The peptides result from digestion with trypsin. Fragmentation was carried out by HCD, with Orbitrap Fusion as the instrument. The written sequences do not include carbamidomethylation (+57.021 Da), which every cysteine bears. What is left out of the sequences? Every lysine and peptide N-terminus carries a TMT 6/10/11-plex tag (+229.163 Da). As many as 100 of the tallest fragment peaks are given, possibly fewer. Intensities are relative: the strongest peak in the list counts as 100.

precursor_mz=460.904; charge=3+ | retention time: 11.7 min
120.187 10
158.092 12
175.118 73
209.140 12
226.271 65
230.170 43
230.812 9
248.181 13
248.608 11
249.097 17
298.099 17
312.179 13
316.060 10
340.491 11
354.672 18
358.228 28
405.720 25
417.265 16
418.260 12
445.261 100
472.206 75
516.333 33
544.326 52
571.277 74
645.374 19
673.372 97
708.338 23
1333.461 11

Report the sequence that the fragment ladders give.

Neutral mass 1379.690 Da (precursor m/z 460.904, 3+).

y ions in order from the C-terminus, measured from water plus a proton (19.018):
y1 175.118: +156.100 = R
y2 312.179: +137.061 = H
y3 472.206: +160.027 = C(+57.02)
y4 571.277: +99.071 = V
y5 708.338: +137.061 = H
Remaining mass between the last y ion and MH+: 672.36 = residues left unassigned

b ladder (N-terminus first), start = proton (1.007):
b ion 358.228: +357.221 = a gap (could be Q, or A + G, after taking off the terminal +229.16, in either order)
b ion 445.261: +87.033 = S
b ion 544.326: +99.065 = V
b ion 673.372: +129.046 = E

From these steps alone: {357.221}SVEHVCHR.

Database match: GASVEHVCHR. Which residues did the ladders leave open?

[+229.1629]-GA accounts for the 357.221 gap (calc. 357.222).
The peptide's calculated mass is 1379.693 Da.

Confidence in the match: confident
Annotation:
- y1-NH3, 158.09
- y1, 175.12
- intact tag, 230.17
- internal-CH, 298.10
- y2, 312.18
- y5²⁺, 354.67
- b2, 358.23
- b6²⁺, 405.72
- a3, 417.27
- b3, 445.26
- y3, 472.21
- a4, 516.33
- b4, 544.33
- y4, 571.28
- a5, 645.37
- b5, 673.37
- y5, 708.34